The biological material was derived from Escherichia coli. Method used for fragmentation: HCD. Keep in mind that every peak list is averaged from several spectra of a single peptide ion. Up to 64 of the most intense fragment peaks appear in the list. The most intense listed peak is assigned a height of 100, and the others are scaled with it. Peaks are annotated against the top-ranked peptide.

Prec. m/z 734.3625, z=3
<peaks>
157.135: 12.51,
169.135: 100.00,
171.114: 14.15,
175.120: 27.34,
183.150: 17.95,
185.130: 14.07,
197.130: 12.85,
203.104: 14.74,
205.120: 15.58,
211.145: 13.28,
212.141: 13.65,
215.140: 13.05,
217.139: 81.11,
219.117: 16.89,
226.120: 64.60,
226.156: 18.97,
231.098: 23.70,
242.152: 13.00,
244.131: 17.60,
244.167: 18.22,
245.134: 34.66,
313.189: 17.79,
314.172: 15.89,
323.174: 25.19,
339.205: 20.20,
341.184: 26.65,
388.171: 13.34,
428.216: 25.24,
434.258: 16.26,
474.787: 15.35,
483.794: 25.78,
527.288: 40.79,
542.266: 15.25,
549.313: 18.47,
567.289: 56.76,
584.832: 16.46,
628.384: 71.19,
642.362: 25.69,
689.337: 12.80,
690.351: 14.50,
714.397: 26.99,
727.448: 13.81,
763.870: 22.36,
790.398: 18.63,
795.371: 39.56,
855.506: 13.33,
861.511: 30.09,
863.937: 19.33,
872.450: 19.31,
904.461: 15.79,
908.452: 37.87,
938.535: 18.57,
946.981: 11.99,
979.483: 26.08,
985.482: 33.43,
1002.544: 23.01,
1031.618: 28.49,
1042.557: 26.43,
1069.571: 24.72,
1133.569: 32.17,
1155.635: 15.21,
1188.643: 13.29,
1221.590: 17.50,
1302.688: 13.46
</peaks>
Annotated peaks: 628.384 = y5+, 727.448 = y6+ +V, 855.506 = y7+ +Q, 1002.544 = y8+ +M(ox), 1188.643 = y10+ +SV, 1302.688 = y11+ +N, 790.398 = y13++ +NY, 863.937 = y14++ +F, 245.134 = b2+ +LM, 938.535 = y8-CH4SO+, 217.139 = a2+
Peptide: LMTEFNYNSVM(ox)QVPRVEK, very high, 99%
Modifications: oxidation on M11
Molecular formula: C96H153N25O30S2
Theoretical neutral mass: 2200.0657 Da
Source protein: Large ribosomal subunit protein uL5 (rplE, P62399)
Position in protein: 16-33
Residues the ladder does not order: L1-M2, T3-E4, N6-Y7, S9-V10, P14-K18